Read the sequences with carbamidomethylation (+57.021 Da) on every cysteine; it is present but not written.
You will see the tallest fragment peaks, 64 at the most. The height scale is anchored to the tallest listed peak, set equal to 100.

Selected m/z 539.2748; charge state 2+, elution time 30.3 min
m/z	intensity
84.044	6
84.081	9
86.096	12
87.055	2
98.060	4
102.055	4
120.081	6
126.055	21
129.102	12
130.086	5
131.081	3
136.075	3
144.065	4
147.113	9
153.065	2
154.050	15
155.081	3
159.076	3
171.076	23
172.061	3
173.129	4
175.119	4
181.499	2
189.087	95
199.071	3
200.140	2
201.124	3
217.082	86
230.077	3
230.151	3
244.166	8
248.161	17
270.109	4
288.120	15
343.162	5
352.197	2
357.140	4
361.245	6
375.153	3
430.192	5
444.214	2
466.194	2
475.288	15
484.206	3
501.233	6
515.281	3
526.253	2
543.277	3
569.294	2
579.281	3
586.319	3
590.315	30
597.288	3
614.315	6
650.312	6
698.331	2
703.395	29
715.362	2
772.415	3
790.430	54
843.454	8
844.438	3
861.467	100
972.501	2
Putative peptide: SEASLDNITK
Estimated confidence: 99%
Modified residues: none
Error: +0.1 ppm
Matched intensity: 79%
Backbone bonds with an ion: 8 of 9
Species: Pisum sativum
Precursor neutral mass: 1076.535 Da
Ion assignments: 147.113 -> y1, 248.161 -> y2, 361.245 -> y3, 475.288 -> y4, 590.315 -> y5, 703.395 -> y6, 790.430 -> y7, 861.467 -> y8, 217.082 -> b2, 288.120 -> b3, 375.153 -> b4, 129.102 -> y1-18, 130.086 -> y1-17, 230.151 -> y2-18, 772.415 -> y7-18, 843.454 -> y8-18, 844.438 -> y8-17, 972.501 -> y9-18, 199.071 -> b2-18, 270.109 -> b3-18, 357.140 -> b4-18, 189.087 -> a2, 131.081 -> int. AS-28, 159.076 -> int. AS, 173.129 -> int. SL-28, 201.124 -> int. SL, 230.077 -> int. DN, 343.162 -> int. LDN, 430.192 -> int. SLDN, 84.044 -> immonium E-18, 84.081 -> immonium K-17, 86.096 -> immonium L/I, 87.055 -> immonium N, 102.055 -> immonium E

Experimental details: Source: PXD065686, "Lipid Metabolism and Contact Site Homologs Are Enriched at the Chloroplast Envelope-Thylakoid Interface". Sample from Lathyrus oleraceus. Sample details: material: chloroplast membrane fraction; extract: sucrose gradient membrane fraction, in-gel tryptic digest. The peptides result from digestion with trypsin. Spectra from Orbitrap Eclipse.